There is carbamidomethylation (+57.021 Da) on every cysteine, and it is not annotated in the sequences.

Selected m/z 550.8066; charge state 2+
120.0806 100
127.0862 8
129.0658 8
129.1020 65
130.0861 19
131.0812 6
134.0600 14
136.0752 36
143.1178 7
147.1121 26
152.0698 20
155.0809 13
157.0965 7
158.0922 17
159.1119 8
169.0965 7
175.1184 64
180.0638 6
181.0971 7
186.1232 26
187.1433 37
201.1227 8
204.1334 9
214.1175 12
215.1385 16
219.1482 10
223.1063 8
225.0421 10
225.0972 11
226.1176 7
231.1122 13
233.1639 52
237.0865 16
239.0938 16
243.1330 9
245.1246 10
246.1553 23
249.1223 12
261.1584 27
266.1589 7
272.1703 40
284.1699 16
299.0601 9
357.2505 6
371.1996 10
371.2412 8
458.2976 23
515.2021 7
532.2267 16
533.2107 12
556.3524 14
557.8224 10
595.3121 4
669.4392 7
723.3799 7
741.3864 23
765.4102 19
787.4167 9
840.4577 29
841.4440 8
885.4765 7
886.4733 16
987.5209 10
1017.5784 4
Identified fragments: {"120.0806": "imm(F)", "129.1020": "y1-H2O", "233.1639": "a2", "840.4577": "y7", "261.1584": "b2", "147.1121": "y1", "741.3864": "y6", "130.0861": "y1-NH3", "284.1699": "y2", "371.1996": "y3", "987.5209": "y8", "723.3799": "y6-H2O", "266.1589": "y2-H2O", "595.3121": "y5-NH3"}
Peptide call: LFVEQLSHK
Conf.: very strong, 99%
Mods: none; Theoretical neutral mass: 1099.6026 Da; Matched intensity: 36%; Backbone bonds with an ion: 6 of 8; Protein match: Phosphofurin acidic cluster sorting protein 2 (Pacs2, Q3V3Q7); Location: 537-545; Residues whose order the peaks leave open: E4-L6

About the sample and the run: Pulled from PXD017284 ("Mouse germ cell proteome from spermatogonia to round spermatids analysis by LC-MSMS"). Sample source (organism): Mus musculus. The sample: material: male germ cells; fraction: fraction 4. The proteins were cleaved with trypsin. Spectra from Q Exactive HF, fragmentation method HCD.